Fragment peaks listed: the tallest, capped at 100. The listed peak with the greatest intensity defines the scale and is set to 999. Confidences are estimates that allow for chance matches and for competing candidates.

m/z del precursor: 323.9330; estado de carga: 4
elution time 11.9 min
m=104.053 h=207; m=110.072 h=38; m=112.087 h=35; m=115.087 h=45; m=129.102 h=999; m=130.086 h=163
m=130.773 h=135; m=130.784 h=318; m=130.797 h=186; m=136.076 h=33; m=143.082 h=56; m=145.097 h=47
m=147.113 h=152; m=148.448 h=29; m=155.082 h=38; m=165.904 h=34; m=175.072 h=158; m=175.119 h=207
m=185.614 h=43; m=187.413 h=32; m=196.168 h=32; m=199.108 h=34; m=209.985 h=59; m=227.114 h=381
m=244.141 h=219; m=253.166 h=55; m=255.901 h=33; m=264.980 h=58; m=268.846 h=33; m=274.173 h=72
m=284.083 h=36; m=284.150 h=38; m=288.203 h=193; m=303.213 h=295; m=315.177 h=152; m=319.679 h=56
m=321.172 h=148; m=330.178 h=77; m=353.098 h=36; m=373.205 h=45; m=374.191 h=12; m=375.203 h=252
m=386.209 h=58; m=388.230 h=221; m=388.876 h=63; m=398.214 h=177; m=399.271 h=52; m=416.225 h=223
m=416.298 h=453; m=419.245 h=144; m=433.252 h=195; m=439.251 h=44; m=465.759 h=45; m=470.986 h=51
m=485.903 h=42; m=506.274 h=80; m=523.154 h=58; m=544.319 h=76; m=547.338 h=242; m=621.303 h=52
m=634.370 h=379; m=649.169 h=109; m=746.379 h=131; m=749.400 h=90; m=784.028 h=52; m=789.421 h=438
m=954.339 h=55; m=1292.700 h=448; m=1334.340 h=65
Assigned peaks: 147.11 y1 +K | 303.21 y2 +R | 416.30 y3 +I | 547.34 y4 +M | 274.17 y4^2 | 634.37 y5 +S | 749.40 y6 +D | 375.20 y6^2 | 439.25 y7^2 +K | 244.14 b2 +SR | 315.18 b3 +A | 416.23 b4 +T | 544.32 b5 +K | 330.18 b6^2 +D | 746.38 b7 +S | 129.10 y1-H2O | 130.09 y1-NH3 | 399.27 y3-NH3 | 227.11 b2-NH3 | 398.21 b4-H2O | 321.17 b6-H2O^2 | 388.23 a4 | 319.68 parent-NH3^4 | 104.05 M immonium | 112.09 R-NH3 immonium
Peptide matches: {"SRATKDSMIRK": "near certain"}
PTMs: none
Calculated monoisotopic mass: 1291.7031 Da
Cleavages seen: 9 of 10
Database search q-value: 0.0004
Protein: Phosphoinositide 3-kinase adapter protein 1 (PIK3AP1, Q6ZUJ8)
Position in protein: 477-487
Residues whose order the peaks leave open: S1-R2

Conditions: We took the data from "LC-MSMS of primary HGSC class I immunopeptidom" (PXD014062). The specimen is from Homo sapiens. The sample: material: ovarian tumor tissue; clinical group: high-grade serous ovarian carcinoma; extract: MHC class I immunoprecipitated peptides (W6/32). There was no protease digestion in this experiment. Instrument of acquisition: Q Exactive HF.